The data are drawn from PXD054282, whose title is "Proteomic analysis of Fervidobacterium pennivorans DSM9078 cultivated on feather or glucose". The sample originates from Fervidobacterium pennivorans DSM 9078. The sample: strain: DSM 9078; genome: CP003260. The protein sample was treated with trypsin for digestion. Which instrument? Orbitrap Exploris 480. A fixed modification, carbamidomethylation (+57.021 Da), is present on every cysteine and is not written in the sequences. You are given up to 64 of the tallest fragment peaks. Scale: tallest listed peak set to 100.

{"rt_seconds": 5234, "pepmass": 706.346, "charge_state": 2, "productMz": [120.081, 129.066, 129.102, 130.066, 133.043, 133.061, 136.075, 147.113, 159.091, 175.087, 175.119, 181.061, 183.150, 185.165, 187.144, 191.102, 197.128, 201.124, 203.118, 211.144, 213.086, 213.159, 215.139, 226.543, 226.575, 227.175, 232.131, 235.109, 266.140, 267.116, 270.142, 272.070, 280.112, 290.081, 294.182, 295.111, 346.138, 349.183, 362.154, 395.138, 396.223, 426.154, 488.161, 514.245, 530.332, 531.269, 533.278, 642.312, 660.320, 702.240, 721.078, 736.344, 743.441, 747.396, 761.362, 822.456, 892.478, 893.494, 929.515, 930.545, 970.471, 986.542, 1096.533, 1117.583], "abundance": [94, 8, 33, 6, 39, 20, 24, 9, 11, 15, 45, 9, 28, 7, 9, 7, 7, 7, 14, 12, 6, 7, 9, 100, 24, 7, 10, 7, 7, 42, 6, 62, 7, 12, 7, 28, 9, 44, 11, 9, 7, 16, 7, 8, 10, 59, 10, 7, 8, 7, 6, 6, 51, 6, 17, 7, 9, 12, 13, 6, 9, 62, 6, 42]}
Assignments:
| m/z | ion |
|---|---|
| 120.081 | F immonium |
| 986.542 | y9 |
| 743.441 | y7 |
| 175.119 | y1 |
| 1117.583 | y10 |
| 267.116 | a2 |
| 295.111 | b2 |
| 426.154 | b3 |
| 929.515 | y8 |
| 159.091 | W immonium |
| 362.154 | b3-CH4SO |
| 530.332 | y4 |
Call: M(ox)FMGWGGVLIER
Match confidence: high
Molecular formula: C64H98N16O16S2
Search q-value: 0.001
Source protein: ABC-type dipeptide transport system, periplasmic component (Ferpe_1837, H9UEE5)
Taxon: Fervidobacterium pennivorans
Precursor neutral mass: 1410.677 Da
Specificity: one end was not made by the enzyme
Order taken from the database: M1-F2, G6-V8, L9-E11